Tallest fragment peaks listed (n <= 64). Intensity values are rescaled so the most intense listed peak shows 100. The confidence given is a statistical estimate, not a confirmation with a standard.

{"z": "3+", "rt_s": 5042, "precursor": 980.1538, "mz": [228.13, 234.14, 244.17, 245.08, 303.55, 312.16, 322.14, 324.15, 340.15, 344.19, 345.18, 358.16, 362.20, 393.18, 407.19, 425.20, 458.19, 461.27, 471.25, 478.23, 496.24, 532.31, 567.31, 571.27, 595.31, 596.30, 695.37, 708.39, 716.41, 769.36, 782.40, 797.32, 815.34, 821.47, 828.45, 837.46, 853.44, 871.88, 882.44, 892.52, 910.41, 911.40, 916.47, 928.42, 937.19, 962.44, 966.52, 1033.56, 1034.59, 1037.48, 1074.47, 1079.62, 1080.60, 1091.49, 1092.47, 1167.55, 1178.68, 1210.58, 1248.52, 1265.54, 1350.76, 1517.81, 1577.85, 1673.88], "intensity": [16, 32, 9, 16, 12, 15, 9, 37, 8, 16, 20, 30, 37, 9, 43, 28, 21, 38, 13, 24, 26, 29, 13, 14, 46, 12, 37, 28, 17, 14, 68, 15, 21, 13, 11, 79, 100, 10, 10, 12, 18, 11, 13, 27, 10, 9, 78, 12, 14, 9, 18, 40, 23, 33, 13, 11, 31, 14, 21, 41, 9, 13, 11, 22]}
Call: EDILNDDIYC[Propionamide]PPETAVLLASYAVQSK [99%]
PTMs: propionamide on C10; Monoisotopic mass: 2937.4318 Da; Protein match: Moesin (MSN, Q2HJ49); Location: 108-133; Protein's organism: Bos taurus
Interpreted peaks:
228.13  internal LN
234.14  y2
245.08  b2
322.14  internal ASY
324.15  internal PPE
340.15  b3-H2O
344.19  y3-H2O
345.18  y3-NH3
358.16  b3
362.20  y3
393.18  internal ASYA
458.19  internal LNDD
461.27  y4
471.25  b4
496.24  internal PPETA
532.31  y5
595.31  internal PPETAV
695.37  y6
782.40  y7
797.32  b7-H2O
815.34  b7
828.45  y16-H2O(2+)
837.46  y16(2+)
853.44  y8
910.41  b8-H2O
911.40  b8-NH3
928.42  b8
966.52  y9
1074.47  b9-NH3
1079.62  y10
1091.49  b9
1178.68  y11
1248.52  b10-NH3
1265.54  b10
1350.76  y13
1673.88  y16

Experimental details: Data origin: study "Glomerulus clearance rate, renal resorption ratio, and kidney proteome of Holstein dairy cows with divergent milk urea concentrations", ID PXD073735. Taxonomy: Bos taurus. The sample: strain: German Holstein; material: kidney cortex and medulla; medium: total mixed ration, 15% crude protein. Proteolysis was carried out with trypsin. The measurements were made on Q Exactive HF.